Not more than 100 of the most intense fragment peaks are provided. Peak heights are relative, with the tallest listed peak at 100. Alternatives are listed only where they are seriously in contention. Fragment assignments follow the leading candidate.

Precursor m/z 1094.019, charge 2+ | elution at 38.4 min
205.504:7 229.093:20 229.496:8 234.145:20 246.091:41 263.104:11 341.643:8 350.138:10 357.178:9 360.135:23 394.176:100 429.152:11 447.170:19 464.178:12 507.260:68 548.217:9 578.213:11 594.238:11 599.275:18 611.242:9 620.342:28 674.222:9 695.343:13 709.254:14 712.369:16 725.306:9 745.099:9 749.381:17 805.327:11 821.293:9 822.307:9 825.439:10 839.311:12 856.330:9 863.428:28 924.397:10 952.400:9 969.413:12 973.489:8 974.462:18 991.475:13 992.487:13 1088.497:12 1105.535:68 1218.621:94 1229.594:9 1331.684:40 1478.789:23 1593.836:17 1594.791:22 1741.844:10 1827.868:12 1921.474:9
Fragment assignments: y3 (394.176), y10 (1218.621), y4 (507.260), y9 (1105.535), b2 (246.091), y11 (1331.684), y5 (620.342), y7 (863.428), b3 (360.135), y12 (1478.789), int. NN (229.093), y2 (234.145), b4 (447.170), y8-NH3 (974.462), y6 (749.381), b6 (709.254), y8 M+1 (992.487), y8 (991.475), int. NSFD (464.178), b7-NH3 (839.311), b8 (969.413), y15 (1827.868), y9-NH3 (1088.497), b4-H2O (429.152), int. FD (263.104), b5 (594.238), int. SFD (350.138), b7 (856.330), int. NEI (357.178), b8-NH3 (952.400), y8-H2O (973.489)
Candidates, best first:
#1 MNNSFDFILNQNEIIC(cam)SK (confidence 0.99)
PTMs: carbamidomethylation on C16; Molecular formula: C94H147N25O31S2; Share of listed intensity explained: 76%; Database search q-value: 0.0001; Observed mass: 2186.023 Da

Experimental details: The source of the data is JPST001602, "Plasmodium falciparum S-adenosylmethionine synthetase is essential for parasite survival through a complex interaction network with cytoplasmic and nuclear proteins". The sample: organism: Plasmodium falciparum; strain: NF54; extract: streptavidin pull-down of biotinylated proteins; method: nanoLC-MS/MS Orbitrap Exploris 480 DDA positive mode. Peptides were produced with trypsin as the protease. How were the ions fragmented? By HCD.